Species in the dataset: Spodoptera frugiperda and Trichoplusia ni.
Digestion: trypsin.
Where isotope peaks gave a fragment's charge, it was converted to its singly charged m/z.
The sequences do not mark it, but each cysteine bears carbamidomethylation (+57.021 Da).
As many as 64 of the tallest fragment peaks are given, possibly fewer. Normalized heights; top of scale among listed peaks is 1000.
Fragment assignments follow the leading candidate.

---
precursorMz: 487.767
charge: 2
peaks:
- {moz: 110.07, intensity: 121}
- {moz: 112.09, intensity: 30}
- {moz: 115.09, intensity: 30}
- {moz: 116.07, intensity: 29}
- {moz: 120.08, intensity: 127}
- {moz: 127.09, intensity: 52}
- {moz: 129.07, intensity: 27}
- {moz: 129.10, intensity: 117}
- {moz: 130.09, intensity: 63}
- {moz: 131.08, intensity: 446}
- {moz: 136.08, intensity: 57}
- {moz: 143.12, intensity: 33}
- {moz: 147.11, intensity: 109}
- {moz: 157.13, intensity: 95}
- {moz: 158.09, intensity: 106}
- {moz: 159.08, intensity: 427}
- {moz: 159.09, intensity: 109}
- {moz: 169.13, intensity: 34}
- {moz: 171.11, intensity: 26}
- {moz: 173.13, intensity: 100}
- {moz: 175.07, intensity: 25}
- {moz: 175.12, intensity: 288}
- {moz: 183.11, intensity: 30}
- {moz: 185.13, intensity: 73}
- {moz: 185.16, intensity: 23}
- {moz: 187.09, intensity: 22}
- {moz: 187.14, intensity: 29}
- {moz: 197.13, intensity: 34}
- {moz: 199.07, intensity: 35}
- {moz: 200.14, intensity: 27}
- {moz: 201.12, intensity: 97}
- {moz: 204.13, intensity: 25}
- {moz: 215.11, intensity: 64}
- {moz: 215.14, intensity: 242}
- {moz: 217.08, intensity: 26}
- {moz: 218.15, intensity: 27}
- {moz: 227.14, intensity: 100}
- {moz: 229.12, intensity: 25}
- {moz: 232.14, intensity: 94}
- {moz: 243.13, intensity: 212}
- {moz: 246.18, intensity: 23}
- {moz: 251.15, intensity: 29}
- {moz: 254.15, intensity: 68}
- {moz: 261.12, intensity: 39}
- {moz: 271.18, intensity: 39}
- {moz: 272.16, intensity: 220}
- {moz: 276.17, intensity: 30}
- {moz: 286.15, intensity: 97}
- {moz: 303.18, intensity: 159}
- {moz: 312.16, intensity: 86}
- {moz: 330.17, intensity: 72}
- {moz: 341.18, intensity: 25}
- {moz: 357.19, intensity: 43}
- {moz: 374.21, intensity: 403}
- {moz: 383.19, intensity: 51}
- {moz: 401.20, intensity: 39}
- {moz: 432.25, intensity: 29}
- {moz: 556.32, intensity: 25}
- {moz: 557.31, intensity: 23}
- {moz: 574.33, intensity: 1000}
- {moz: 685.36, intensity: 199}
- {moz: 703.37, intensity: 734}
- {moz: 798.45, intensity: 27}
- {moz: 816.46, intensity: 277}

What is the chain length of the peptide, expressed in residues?
Residue count: 10.

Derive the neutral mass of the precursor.
Multiplying (m/z − 1.00728) by 2 gives a neutral mass of 973.519 Da.

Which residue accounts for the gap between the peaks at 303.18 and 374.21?
The gap equals 71.03 and corresponds to alanine (A), which has a residue mass of 71.04.

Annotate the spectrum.
175.12 y1, 232.14 y2, 303.18 y3, 374.21 y4, 574.33 y6, 703.37 y7, 816.46 y8, 159.08 b2, 272.16 b3, 401.20 b4, 158.09 y1-NH3, 215.11 y2-NH3, 286.15 y3-NH3, 357.19 y4-NH3, 556.32 y6-H2O, 557.31 y6-NH3, 685.36 y7-H2O, 798.45 y8-H2O, 254.15 b3-H2O, 383.19 b4-H2O, 131.08 a2, 129.07 int. AG, 157.13 int. AL-CO, 173.13 int. SL-CO, 183.11 int. SL-H2O, 185.13 int. AL, 199.07 int. ES-H2O, 201.12 int. SL, 215.14 int. LE-CO, 217.08 int. ES, 243.13 int. LE, 312.16 int. LES-H2O, 330.17 int. LES, 112.09 Imm-R-NH3

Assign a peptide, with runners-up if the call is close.
1) SALESLAAGR (prob. 99%)

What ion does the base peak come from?
The peak at m/z 574.33 comes from y6, that is, the last 6 residues (SLAAGR), charge 1+.

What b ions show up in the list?
b2, b3 and b4.

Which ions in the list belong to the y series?
y1, y2, y3, y4, y6, y7 and y8.